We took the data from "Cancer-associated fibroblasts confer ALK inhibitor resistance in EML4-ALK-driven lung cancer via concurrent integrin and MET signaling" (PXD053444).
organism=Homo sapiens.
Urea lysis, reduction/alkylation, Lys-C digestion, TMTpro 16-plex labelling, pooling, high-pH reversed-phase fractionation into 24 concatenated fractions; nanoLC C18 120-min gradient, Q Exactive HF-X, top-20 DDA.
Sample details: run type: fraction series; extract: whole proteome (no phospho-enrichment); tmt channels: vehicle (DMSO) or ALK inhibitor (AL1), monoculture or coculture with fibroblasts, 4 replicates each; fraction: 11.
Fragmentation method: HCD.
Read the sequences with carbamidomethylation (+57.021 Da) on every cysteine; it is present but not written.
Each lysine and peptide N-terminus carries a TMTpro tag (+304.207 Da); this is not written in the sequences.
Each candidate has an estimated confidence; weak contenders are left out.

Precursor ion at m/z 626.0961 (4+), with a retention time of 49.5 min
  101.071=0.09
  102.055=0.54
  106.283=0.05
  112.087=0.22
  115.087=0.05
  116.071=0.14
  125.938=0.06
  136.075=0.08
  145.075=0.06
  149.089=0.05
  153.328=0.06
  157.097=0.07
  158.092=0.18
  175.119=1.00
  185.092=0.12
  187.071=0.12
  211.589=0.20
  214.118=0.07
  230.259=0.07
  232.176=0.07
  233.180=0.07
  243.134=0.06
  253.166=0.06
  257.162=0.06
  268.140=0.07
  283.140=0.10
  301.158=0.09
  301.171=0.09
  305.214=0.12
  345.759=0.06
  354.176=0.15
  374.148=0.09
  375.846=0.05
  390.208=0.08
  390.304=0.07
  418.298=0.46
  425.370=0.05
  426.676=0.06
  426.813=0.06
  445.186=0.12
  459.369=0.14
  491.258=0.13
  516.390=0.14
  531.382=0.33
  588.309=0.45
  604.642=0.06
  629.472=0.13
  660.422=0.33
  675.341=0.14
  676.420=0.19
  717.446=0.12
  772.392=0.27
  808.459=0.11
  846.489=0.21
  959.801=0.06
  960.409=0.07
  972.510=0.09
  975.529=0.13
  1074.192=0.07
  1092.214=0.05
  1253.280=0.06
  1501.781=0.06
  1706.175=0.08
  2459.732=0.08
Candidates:
1) LLEGEEERLRLSPSPTSQR (confidence 99%)
Mods: only the fixed ones; Elemental formula: C100[13C]7H182N30[15N]2O36; Calculated mass: 2500.3570 Da; Bonds covered: 13 of 18; From protein: Prelamin-A/C (LMNA, P02545); Order not fixed by the main ion series: E7-R10, L11-S12, S17-Q18
Assignments:
  101.071=0.09 = immonium Q
  102.055=0.54 = immonium E
  106.283=0.05 = n/a
  112.087=0.22 = immonium R-NH3
  115.087=0.05 = n/a
  116.071=0.14 = n/a
  125.938=0.06 = n/a
  136.075=0.08 = n/a
  145.075=0.06 = n/a
  149.089=0.05 = n/a
  153.328=0.06 = n/a
  157.097=0.07 = int(SP-CO)
  158.092=0.18 = y1-NH3
  175.119=1.00 = y1
  185.092=0.12 = int(SP)
  187.071=0.12 = int(EG)
  211.589=0.20 = n/a
  214.118=0.07 = n/a
  230.259=0.07 = n/a
  232.176=0.07 = n/a
  233.180=0.07 = n/a
  243.134=0.06 = int(LE)
  253.166=0.06 = n/a
  257.162=0.06 = n/a
  268.140=0.07 = n/a
  283.140=0.10 = n/a
  301.158=0.09 = n/a
  301.171=0.09 = n/a
  305.214=0.12 = intact tag
  345.759=0.06 = n/a
  354.176=0.15 = n/a
  374.148=0.09 = n/a
  375.846=0.05 = n/a
  390.208=0.08 = y3
  390.304=0.07 = a1
  418.298=0.46 = b1
  425.370=0.05 = n/a
  426.676=0.06 = n/a
  426.813=0.06 = n/a
  445.186=0.12 = n/a
  459.369=0.14 = n/a
  491.258=0.13 = y4
  516.390=0.14 = n/a
  531.382=0.33 = b2
  588.309=0.45 = y5
  604.642=0.06 = n/a
  629.472=0.13 = n/a
  660.422=0.33 = b3
  675.341=0.14 = y6
  676.420=0.19 = n/a
  717.446=0.12 = b4
  772.392=0.27 = y7
  808.459=0.11 = n/a
  846.489=0.21 = b5
  959.801=0.06 = n/a
  960.409=0.07 = n/a
  972.510=0.09 = y9
  975.529=0.13 = b6
  1074.192=0.07 = n/a
  1092.214=0.05 = n/a
  1253.280=0.06 = n/a
  1501.781=0.06 = n/a
  1706.175=0.08 = n/a
  2459.732=0.08 = n/a